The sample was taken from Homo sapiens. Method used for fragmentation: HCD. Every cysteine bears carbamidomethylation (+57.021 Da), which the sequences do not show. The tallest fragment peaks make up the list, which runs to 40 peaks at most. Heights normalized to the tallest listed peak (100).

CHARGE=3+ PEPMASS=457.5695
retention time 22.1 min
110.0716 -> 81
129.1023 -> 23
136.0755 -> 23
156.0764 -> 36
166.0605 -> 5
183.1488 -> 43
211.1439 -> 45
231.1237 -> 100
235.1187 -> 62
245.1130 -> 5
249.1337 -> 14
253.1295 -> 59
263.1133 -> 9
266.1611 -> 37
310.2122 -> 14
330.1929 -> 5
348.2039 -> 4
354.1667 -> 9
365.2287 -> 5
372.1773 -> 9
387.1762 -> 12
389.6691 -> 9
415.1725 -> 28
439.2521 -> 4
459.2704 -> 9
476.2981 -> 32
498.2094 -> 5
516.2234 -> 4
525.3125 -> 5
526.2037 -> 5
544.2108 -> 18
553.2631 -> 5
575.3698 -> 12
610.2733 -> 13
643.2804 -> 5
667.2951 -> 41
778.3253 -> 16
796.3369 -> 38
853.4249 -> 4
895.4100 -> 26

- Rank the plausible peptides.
  KHPLVEGGYHPH
Probability correct: 0.99
Other possibilities: none

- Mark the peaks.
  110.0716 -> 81 [H immonium]
129.1023 -> 23 [unassigned]
136.0755 -> 23 [Y immonium]
156.0764 -> 36 [y1]
166.0605 -> 5 [unassigned]
183.1488 -> 43 [internal-PL-CO]
211.1439 -> 45 [internal-PL]
231.1237 -> 100 [unassigned]
235.1187 -> 62 [y2-H2O]
245.1130 -> 5 [unassigned]
249.1337 -> 14 [b2-NH3]
253.1295 -> 59 [y2]
263.1133 -> 9 [unassigned]
266.1611 -> 37 [b2]
310.2122 -> 14 [internal-PLV]
330.1929 -> 5 [unassigned]
348.2039 -> 4 [internal-HPL]
354.1667 -> 9 [unassigned]
365.2287 -> 5 [unassigned]
372.1773 -> 9 [y3-H2O]
387.1762 -> 12 [unassigned]
389.6691 -> 9 [y7-H2O++]
415.1725 -> 28 [internal-GGYH]
439.2521 -> 4 [internal-PLVE]
459.2704 -> 9 [b4-NH3]
476.2981 -> 32 [b4]
498.2094 -> 5 [unassigned]
516.2234 -> 4 [unassigned]
525.3125 -> 5 [unassigned]
526.2037 -> 5 [unassigned]
544.2108 -> 18 [unassigned]
553.2631 -> 5 [unassigned]
575.3698 -> 12 [b5]
610.2733 -> 13 [y5]
643.2804 -> 5 [unassigned]
667.2951 -> 41 [y6]
778.3253 -> 16 [y7-H2O]
796.3369 -> 38 [y7]
853.4249 -> 4 [unassigned]
895.4100 -> 26 [y8]

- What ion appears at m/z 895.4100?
  The ion y8 accounts for m/z 895.4100: the last 8 residues (VEGGYHPH), charge 1+.

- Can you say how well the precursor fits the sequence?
  The theoretical m/z is 457.5703, which gives an error of -1.8 ppm.

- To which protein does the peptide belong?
  A disintegrin and metalloproteinase with thrombospondin motifs 12 (ADAMTS12, P58397), residues 181 to 192.